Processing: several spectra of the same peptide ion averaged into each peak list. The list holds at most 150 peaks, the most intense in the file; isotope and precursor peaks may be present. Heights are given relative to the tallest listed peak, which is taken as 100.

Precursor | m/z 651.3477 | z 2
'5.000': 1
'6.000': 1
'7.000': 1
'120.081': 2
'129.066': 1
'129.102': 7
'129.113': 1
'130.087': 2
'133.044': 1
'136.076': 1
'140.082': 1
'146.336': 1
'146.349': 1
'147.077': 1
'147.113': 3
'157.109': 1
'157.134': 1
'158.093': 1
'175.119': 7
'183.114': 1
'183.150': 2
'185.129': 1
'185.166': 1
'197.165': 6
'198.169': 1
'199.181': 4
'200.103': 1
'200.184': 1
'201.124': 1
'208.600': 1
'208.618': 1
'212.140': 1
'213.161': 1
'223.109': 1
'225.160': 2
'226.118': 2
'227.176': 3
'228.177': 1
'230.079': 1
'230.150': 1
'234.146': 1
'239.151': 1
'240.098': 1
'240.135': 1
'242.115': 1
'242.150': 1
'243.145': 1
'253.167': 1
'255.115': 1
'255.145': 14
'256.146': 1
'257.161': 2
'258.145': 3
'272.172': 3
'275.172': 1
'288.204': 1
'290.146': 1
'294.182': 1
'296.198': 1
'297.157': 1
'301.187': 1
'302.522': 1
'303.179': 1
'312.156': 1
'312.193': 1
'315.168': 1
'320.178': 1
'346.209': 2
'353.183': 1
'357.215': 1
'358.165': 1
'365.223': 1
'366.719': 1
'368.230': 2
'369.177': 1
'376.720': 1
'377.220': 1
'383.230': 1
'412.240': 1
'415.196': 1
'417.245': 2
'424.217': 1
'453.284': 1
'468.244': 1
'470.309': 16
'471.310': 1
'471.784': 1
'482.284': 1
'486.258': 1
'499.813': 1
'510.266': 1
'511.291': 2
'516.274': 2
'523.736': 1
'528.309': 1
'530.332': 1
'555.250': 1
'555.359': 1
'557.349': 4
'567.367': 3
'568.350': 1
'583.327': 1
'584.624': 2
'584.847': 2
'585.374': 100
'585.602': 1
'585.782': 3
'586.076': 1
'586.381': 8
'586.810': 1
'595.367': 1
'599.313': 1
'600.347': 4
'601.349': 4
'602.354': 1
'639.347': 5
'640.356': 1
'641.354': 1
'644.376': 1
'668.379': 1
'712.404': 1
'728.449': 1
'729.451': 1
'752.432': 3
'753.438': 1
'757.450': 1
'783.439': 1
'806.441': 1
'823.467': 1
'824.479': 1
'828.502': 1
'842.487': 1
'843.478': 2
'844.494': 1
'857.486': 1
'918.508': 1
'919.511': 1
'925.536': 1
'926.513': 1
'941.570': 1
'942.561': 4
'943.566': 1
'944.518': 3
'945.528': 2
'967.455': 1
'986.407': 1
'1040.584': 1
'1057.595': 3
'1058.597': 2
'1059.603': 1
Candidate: M(+15.99)PLSAQQLAAQK (very likely)
Mods: oxidation on M1 | Chemical formula: C55H96N16O18S | Calculated mass: 1300.6809 Da | Explained intensity: 11% | Backbone bonds with an ion: 8 of 11 | Protein match: Uncharacterized HTH-type transcriptional regulator YieP (yieP, P31475) | Position in protein: 1-12
Explained peaks:
m/z 129.102: y1-18
m/z 1057.595: y10
m/z 944.518: y9
m/z 147.113: y1
m/z 258.145: y2-17
m/z 1058.597: y10 isotope
m/z 257.161: y2-18
m/z 130.087: y1-17
m/z 417.245: y4
m/z 346.209: y3
m/z 945.528: y9 isotope
m/z 530.332: y5
m/z 275.172: y2
m/z 1059.603: y10 2nd isotope
m/z 857.486: y8
m/z 926.513: y9-18
m/z 1040.584: y10-17
m/z 294.182: b3-64

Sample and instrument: The specimen is from Escherichia coli. Fragmentation by HCD.